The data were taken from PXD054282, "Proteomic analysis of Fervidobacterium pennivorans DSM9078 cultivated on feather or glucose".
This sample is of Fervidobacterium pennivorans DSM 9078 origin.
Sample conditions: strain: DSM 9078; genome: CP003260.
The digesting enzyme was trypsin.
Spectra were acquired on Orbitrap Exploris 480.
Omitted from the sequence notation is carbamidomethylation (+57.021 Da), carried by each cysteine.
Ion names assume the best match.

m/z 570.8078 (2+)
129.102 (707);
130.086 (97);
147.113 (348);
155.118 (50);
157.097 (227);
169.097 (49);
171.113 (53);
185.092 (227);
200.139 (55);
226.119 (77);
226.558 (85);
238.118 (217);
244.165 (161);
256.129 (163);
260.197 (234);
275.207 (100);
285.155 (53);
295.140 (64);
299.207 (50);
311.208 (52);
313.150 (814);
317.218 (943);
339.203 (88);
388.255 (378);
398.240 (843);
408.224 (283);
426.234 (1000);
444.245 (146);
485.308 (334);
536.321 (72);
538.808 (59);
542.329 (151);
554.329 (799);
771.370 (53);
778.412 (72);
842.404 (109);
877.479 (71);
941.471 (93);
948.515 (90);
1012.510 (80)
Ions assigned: 147.113: y1 +K | 275.207: y2 +K | 771.370: y6 | 842.404: y7 +A | 941.471: y8 +V | 1012.510: y9 +A | 200.139: b2 +KA | 299.207: b3 +V | 129.102: y1-H2O | 130.086: y1-NH3 | 778.412: y7-CH4SO | 877.479: y8-CH4SO | 948.515: y9-CH4SO | 538.808: parent-CH4SO^2+
Candidates, best first:
1. KAVAYAM(+15.99)DKK [0.90]
Modified residues: oxidation on M7 | Formula: C50H85N13O15S | Intensity explained: 21% | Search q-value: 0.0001 | From protein: ABC-type dipeptide transport system, periplasmic component (Ferpe_1837, H9UEE5) | Protein positions: 328-337 | Taxon: Fervidobacterium pennivorans